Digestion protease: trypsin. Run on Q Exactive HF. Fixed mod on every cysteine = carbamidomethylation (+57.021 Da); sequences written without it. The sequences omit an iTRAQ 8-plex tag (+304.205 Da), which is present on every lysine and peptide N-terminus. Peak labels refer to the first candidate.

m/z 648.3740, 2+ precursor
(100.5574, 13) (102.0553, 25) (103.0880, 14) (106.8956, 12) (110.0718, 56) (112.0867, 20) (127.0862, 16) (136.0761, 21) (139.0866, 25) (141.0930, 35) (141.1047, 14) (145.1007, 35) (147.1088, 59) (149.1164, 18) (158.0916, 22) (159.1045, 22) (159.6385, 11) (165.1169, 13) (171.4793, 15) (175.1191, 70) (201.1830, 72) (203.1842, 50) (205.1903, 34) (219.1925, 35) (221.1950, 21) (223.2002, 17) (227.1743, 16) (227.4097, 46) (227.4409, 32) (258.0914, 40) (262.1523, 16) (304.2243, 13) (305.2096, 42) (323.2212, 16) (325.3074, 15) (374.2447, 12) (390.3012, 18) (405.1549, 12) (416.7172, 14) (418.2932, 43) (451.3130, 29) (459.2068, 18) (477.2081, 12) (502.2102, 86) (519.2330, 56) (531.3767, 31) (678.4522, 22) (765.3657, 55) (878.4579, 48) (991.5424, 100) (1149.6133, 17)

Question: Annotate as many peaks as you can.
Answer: R-NH3 immonium = 112.0867, y1-NH3 = 158.0916, y1 = 175.1191, y2 = 262.1523, intact tag = 305.2096, a1 = 390.3012, y3-NH3 = 405.1549, b1 = 418.2932, y4-NH3 = 502.2102, y4 = 519.2330, b2 = 531.3767, b3 = 678.4522, y6 = 765.3657, y7 = 878.4579

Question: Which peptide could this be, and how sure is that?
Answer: LLFVPCSR
Certainty: 0.98
Not ruled out: none

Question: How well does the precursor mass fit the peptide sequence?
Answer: The deviation from the calculated m/z of 648.3760 is -3.1 ppm.

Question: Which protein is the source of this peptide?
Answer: Polypeptide N-acetylgalactosaminyltransferase (GALNT7, A0A452E387), residues 430 to 437.

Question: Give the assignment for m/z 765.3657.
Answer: The identity of the m/z 765.3657 peak is y6: the last 6 residues (FVPCSR), charge 1+.

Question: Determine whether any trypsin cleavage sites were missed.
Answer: No.